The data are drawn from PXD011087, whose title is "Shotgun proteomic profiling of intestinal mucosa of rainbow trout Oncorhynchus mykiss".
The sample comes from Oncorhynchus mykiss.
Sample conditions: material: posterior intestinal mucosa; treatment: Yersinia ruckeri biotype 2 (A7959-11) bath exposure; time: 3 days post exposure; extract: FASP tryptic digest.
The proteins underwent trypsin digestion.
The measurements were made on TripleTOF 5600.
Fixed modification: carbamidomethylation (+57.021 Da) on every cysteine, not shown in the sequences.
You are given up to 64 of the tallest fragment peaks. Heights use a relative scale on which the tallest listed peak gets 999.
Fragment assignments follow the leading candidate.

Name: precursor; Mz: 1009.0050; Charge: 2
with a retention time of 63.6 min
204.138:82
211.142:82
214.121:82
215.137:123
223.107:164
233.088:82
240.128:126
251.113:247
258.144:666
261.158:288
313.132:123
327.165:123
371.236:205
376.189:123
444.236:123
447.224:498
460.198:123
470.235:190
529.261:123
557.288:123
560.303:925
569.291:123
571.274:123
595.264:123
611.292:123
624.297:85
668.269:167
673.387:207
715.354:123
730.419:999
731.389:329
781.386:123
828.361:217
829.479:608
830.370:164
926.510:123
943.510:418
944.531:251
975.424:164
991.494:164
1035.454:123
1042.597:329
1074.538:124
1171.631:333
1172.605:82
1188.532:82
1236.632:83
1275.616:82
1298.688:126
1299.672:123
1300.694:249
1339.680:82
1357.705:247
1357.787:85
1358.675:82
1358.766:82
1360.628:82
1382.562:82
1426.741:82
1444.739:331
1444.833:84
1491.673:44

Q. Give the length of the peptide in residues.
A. Peptide length = 21 residues.

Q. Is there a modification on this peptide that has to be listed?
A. No reportable modification.

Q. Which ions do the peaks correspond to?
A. y2 +GK (204.138); y3 +G (261.158); y4 +D (376.189); y5 +A (447.224); y6 +L (560.303); y7 +I (673.387); y8 +G (730.419); y9 +V (829.479); y10 +N (943.510); y11 +V (1042.597); y12 +E (1171.631); y13 +E (1300.694); y14 +G (1357.705); y15 +S (1444.739); b3 +SLG (258.144); b4 +L (371.236); b10 (975.424); b12 +VN (1188.532); y10-17 (926.510); y14-18 (1339.680); y15-18 (1426.741); b9-18 (828.361); internal-VN (214.121)

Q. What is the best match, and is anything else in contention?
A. SLGLSDSGEEVNVGILADGGK (very high)

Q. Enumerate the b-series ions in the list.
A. b3, b4, b10 and b12.

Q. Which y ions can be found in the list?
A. y2, y3, y4, y5, y6, y7, y8, y9, y10, y11, y12, y13, y14 and y15.

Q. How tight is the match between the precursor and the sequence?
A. -2.8 ppm, based on a calculated m/z of 1009.0078.